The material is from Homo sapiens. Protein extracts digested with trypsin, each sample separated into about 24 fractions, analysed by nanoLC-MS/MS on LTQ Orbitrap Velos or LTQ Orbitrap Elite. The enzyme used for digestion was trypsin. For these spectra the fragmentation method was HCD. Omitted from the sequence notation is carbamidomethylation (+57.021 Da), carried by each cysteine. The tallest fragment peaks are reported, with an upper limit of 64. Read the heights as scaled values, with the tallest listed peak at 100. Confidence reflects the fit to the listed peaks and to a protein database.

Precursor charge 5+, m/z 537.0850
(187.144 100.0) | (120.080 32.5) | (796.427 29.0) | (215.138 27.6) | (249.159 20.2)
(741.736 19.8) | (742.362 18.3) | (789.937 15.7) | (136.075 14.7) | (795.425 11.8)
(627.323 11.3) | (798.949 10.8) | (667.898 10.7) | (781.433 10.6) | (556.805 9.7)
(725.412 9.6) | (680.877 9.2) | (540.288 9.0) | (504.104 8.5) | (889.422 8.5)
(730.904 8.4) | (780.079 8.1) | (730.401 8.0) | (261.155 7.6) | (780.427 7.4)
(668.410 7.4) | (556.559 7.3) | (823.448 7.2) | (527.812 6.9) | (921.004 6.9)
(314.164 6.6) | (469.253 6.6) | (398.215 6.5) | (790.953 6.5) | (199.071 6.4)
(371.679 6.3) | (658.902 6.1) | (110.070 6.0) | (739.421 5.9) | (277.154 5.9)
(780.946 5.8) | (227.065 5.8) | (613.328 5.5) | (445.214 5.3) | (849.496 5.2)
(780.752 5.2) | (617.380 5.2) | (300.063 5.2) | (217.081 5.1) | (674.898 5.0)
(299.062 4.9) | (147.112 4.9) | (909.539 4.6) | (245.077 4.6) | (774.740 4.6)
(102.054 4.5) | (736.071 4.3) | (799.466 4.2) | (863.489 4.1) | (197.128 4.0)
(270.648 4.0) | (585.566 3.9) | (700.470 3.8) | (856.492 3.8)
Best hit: TLEDPDLNVRRVALVTFN[Deamidated]SAAHNK [fairly confident, 90%]
PTMs: deamidation on N18; Molecular formula: C116H189N35O38; Calculated mass: 2680.3933 Da; Explained intensity: 46%; Taxon: Homo sapiens; Residues whose order the peaks leave open: T1-L2, P5-T16
Marked peaks:
102.05,immonium E
110.07,immonium H
120.08,immonium F
147.11,y1
187.14,a2
197.13,b2-18
215.14,b2
217.08,int ED-28
227.07,int ED-18
245.08,int ED
261.16,y2
270.65,y5^2
314.16,y6^2
371.68,y7^2
398.22,y3
445.21,y8^2
469.25,y4
540.29,y5
627.32,y6
741.74,y20^3
780.08,y21^3
889.42,y8